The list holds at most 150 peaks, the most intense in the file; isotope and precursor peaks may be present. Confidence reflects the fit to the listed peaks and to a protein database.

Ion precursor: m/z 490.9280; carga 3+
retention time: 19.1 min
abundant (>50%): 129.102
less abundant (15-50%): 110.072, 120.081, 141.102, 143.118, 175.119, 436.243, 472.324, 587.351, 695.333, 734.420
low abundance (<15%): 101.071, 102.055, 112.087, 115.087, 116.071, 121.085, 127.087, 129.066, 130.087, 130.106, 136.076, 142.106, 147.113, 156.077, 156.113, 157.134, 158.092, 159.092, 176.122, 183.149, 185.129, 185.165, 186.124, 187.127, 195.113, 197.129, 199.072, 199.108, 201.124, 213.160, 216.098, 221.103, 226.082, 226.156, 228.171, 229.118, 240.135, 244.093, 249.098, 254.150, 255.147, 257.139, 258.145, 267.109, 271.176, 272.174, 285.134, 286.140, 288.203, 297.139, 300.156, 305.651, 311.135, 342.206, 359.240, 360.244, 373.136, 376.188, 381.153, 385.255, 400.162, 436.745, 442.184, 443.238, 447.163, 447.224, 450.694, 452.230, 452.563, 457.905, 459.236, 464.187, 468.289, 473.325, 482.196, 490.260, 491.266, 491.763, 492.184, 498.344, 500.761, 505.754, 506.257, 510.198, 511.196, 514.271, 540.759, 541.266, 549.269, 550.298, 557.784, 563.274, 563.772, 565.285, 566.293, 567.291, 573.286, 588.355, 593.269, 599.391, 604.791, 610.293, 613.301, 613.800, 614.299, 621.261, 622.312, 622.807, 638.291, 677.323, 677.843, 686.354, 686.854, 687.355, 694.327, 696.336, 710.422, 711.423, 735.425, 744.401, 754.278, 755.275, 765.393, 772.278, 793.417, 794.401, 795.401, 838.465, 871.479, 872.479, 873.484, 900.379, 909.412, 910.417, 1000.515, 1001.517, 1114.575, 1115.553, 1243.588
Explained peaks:
175.119,y1
288.203,y2
359.240,y3
472.324,y4
587.351,y5
734.420,y6
871.479,y7
436.243,y7 2+
1000.515,y8
500.761,y8 2+
557.784,y9 2+
622.312,y10 2+
686.354,y11 2+
457.905,y11 3+
228.171,b2
158.092,y1-NH3
271.176,y2-NH3
549.269,y9-NH3 2+
613.301,y10-H2O 2+
677.843,y11-NH3 2+
157.134,int. IA-CO
185.129,int. IA
201.124,int. DI-CO
216.098,int. EN-CO
226.082,int. EN-H2O
229.118,int. DI
240.135,int. KE-H2O
244.093,int. EN
249.098,int. EH-H2O
257.139,int. HF-CO
258.145,int. KE
267.109,int. EH
285.134,int. HF
300.156,int. DIA
373.136,int. ENE
376.188,int. FDI
381.153,int. NEH
400.162,int. HFD
447.224,int. FDIA
510.198,int. ENEH
102.055,imm E
110.072,imm H
112.087,imm R-NH3
120.081,imm F
121.085,imm F M+1
176.122,y1 M+1
360.244,y3 M+1
436.745,y7 2+ M+1
473.325,y4 M+1
588.355,y5 M+1
613.800,y10-H2O 2+ M+1
614.299,y10-H2O 2+ M+2
686.854,y11 2+ M+1
687.355,y11 2+ M+2
735.425,y6 M+1
872.479,y7 M+1
873.484,y7 M+2
1001.517,y8 M+1
Suggested sequence: VKENEHFDIAIR (0.99)
PTMs: none | Elemental formula: C65H103N19O20 | Precursor mass error: -0.3 ppm | Share of listed intensity explained: 51% | Cleavages seen: 11 of 11 | Protein: Small ribosomal subunit protein bS21 (rpsU, A0A177MJ93) | Order not fixed by the main ion series: none

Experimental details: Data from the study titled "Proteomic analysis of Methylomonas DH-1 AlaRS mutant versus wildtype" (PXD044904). The sample originates from Methylomonas sp. The digesting enzyme was trypsin. Instrument: Q Exactive Plus, HCD.